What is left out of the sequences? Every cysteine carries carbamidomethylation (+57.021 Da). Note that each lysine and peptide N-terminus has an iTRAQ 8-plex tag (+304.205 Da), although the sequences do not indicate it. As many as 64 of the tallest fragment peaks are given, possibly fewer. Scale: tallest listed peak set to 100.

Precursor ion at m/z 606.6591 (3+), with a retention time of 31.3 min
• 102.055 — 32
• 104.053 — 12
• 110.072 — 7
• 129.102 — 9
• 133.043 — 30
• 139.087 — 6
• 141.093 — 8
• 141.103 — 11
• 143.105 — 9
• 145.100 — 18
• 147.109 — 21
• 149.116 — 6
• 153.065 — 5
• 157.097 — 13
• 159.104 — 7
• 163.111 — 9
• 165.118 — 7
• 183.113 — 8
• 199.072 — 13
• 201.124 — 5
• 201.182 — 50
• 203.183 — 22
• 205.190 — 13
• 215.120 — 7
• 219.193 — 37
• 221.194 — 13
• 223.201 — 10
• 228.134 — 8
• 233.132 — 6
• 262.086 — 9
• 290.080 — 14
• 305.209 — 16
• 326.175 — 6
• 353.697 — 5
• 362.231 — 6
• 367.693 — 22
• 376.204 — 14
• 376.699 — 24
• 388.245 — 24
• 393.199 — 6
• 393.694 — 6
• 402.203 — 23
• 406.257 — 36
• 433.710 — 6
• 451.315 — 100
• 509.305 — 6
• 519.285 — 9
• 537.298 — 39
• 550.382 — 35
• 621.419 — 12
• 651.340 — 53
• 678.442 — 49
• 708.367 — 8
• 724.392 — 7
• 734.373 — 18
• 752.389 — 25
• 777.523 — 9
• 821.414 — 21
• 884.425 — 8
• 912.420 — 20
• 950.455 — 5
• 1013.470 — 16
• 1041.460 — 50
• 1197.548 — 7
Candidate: TMNTCEVGAVK
Match probability: 0.99
Mass error: -4.5 ppm
Share of listed intensity explained: 57%
Bond coverage: 10 of 10
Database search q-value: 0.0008
Peaks accounted for: {"imm. E": 102.06, "imm. M": 104.05, "int(VG-CO)": 129.10, "imm. C(cam)": 133.04, "int(VG)": 157.10, "int(VGA)": 228.13, "int(TC)": 262.09, "int(CE)": 290.08, "whole tag": 305.21, "b1+": 406.26, "y1+": 451.32, "a2+": 509.31, "b2-H2O+": 519.29, "b2+": 537.30, "y2+": 550.38, "y3+": 621.42, "b3+": 651.34, "y4+": 678.44, "a4+": 724.39, "b4-H2O+": 734.37, "b4+": 752.39, "a5+": 884.43, "b5+": 912.42, "a6+": 1013.47, "b6+": 1041.46, "b8+": 1197.55}

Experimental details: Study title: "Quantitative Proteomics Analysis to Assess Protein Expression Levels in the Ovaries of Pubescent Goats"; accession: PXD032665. The sample was obtained from Capra hircus. Sample details: strain: Anhui white goat; material: ovary; itraq mix: prepubertal and pubertal ovaries. Proteolysis was carried out with trypsin. Source instrument: Q Exactive HF.